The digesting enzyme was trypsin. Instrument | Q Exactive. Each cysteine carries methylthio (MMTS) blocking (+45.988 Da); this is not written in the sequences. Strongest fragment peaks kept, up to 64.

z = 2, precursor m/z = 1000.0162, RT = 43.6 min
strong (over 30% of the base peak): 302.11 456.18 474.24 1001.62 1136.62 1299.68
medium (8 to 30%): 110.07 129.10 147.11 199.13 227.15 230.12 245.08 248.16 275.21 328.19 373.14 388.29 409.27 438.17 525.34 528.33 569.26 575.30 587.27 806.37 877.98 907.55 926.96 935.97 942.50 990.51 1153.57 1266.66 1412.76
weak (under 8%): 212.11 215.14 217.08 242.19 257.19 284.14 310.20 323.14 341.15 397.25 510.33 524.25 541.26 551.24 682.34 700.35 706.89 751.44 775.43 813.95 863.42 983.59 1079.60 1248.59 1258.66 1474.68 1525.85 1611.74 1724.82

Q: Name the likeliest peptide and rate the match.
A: DEGATILYGGDRPEHLKK
Match probability: 99%
Close rivals: -

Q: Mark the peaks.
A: 1299.68 -> y11 | 1136.62 -> y10 | 1412.76 -> y12 | 129.10 -> y1-H2O | 569.26 -> b6-H2O | 275.21 -> y2 | 907.55 -> y7 | 245.08 -> b2 | 926.96 -> b17++ | 373.14 -> b4 | 587.27 -> b6 | 942.50 -> y17++ | 806.37 -> b15++ | 877.98 -> y16++ | 147.11 -> y1 | 388.29 -> y3 | 110.07 -> immonium H | 217.08 -> a2 | 682.34 -> b7-H2O | 751.44 -> y6 | 1474.68 -> b14 | 1525.85 -> y13 | 700.35 -> b7 | 215.14 -> internal TI | 1079.60 -> y9 | 1248.59 -> b12 | 1724.82 -> b16 | 1611.74 -> b15 | 706.89 -> y12++ | 863.42 -> b8 | 813.95 -> y14++ | 242.19 -> internal LK

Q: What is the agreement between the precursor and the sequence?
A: The calculated m/z comes out at 1000.0158, for an error of +0.4 ppm.

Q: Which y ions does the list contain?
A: y1, y2, y3, y6, y7, y9, y10, y11, y12, y13, y14, y16 and y17.

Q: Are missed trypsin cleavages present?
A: 1, namely after K17.

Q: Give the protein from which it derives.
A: Aldehyde dehydrogenase domain-containing protein (KY290_019931, A0ABQ7VJ68), residues 355 to 372 (not unique: other genes encoding it, 2).